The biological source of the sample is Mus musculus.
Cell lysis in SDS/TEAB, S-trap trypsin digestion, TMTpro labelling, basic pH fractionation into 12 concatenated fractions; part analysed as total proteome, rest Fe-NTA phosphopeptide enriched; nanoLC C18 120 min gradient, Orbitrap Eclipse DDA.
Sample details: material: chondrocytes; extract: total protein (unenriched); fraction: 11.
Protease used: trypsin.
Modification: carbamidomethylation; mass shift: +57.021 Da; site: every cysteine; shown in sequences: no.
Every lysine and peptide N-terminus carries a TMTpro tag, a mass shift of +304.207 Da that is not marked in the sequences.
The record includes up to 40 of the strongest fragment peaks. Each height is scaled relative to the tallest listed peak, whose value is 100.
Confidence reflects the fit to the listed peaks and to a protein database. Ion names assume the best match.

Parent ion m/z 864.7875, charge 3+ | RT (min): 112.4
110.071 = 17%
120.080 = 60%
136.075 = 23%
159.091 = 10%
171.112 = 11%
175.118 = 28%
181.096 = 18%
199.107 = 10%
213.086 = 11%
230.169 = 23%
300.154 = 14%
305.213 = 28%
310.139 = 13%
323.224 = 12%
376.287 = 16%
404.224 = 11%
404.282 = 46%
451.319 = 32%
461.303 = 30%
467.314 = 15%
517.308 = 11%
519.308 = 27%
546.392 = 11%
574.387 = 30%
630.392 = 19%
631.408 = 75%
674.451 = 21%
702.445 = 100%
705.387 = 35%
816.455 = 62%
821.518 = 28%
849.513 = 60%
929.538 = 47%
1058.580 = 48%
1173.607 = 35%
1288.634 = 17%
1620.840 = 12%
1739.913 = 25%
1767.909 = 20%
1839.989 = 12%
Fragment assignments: 175.118 (y1 +R), 404.224 (y3 +QT), 517.308 (y4 +L), 630.392 (y5 +L), 816.455 (y7 +GE), 929.538 (y8 +I), 1058.580 (y9 +E), 1173.607 (y10 +N(deam)), 1288.634 (y11 +D), 404.282 (b1 +V), 461.303 (b2 +G), 574.387 (b3 +I), 631.408 (b4 +G), 702.445 (b5 +A), 849.513 (b6 +F), 376.287 (a1), 546.392 (a3), 674.451 (a5), 821.518 (a6), 171.112 (int GI), 181.096 (int PT-H2O), 199.107 (int PT), 300.154 (int EIG), 120.080 (F immonium), 305.213 (whole tag)
Possible peptides:
1. VGIGAFPTEQDN(deam)EIGELLQTR [99%]
PTMs: deamidation on N12 | Elemental formula: C107[13C]7H183N27[15N]2O39 | Theoretical neutral mass: 2591.3404 Da | Precursor error: +0.1 ppm | Explained intensity: 75% | Backbone bonds with an ion: 15 of 20 | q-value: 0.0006 | Protein: Adenylosuccinate synthetase isozyme 2 (Adss2, P46664) | Residues: 304-324 | Species: Mus musculus | Order taken from the database: P7-Q10, G15-E16, Q19-T20